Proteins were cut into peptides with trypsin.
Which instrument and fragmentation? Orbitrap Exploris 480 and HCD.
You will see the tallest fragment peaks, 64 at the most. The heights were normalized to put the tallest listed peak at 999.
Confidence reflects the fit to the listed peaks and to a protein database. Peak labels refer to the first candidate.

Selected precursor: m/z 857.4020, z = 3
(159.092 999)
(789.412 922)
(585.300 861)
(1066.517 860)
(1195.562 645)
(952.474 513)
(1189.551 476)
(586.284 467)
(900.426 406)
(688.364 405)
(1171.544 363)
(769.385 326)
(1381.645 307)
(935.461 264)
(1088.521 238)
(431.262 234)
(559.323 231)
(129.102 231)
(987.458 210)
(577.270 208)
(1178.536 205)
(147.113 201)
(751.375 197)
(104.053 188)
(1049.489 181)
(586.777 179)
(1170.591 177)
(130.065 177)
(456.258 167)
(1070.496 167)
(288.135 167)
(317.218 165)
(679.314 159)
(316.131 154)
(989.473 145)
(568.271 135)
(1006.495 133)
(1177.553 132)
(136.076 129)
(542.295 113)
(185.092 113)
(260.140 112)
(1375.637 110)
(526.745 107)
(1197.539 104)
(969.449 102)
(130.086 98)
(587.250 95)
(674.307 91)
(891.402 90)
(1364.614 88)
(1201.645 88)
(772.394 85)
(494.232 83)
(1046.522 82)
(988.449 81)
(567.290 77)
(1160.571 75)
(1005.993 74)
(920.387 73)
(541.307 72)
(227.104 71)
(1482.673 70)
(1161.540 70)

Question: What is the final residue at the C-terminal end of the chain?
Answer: Lysine [K].

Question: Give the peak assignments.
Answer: y1 = 147.113; y3 = 317.218; y4 = 431.262; y5 = 559.323; y6 = 688.364; y7 = 789.412; y8 = 952.474; y9 = 1066.517; y10 = 1195.562; y11 = 1381.645; b5 = 456.258; b6 = 585.300; b8 = 769.385; b9 = 900.426; b10 = 987.458; b10^2+ = 494.232; b12 = 1189.551; b13 = 1375.637; b16^2+ = 891.402; y1-H2O = 129.102; y1-NH3 = 130.086; y5-NH3 = 542.295; y9-NH3 = 1049.489; y10-H2O = 1177.553; y10-NH3 = 1178.536; y11-NH3 = 1364.614; b6-H2O = 567.290; b6-NH3 = 568.271; b8-H2O = 751.375; b10-H2O = 969.449; b11-H2O = 1070.496; b12-H2O = 1171.544; b13-H2O^2+ = 679.314; PS internal = 185.092; EP internal = 227.104; TW-CO internal = 260.140; TW internal = 288.135; WE internal = 316.131; imm M = 104.053; imm Y = 136.076; imm W = 159.092

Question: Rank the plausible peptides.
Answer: KANAAEPSMSTTWENYTEQNGLK
How sure: secure, 99%
Also possible: none

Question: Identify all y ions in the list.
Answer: y1, y3, y4, y5, y6, y7, y8, y9, y10 and y11.

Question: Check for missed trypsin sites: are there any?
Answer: 1 missed, following K1.